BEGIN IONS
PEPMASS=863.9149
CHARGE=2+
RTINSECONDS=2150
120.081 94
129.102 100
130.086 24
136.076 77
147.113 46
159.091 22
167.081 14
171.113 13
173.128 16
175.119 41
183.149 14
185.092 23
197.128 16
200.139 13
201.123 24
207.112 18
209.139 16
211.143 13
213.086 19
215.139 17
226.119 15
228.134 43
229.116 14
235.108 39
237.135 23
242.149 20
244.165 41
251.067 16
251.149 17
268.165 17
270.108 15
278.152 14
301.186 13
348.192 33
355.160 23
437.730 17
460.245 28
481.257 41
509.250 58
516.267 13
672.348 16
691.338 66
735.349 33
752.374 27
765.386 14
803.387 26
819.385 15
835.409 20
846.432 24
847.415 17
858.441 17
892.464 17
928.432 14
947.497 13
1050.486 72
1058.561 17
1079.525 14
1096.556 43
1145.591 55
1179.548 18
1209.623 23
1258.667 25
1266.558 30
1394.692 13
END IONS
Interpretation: AYLLSEPFDPTSSSGR (90%)
Modified residues: none | Formula: C76H115N19O27 | Error: -3.3 ppm | Intensity explained: 27% | Cleavages seen: 6 of 15 | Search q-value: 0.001 | Residues whose order the peaks leave open: A1-Y2, S5-E6, P7-D9, P10-G15
Ions assigned: 120.08 F immonium; 136.08 Y immonium; 175.12 y1; 207.11 a2; 235.11 b2; 348.19 b3; 691.34 y7; 1050.49 y10; 1266.56 y12

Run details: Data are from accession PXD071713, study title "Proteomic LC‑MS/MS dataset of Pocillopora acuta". Sample species: Pocillopora acuta. Conditions of this sample: material: whole larvae (pool of 10); time: stage 4 settler. Digestion was done with trypsin. Instrument: Q Exactive HF; fragmentation: HCD.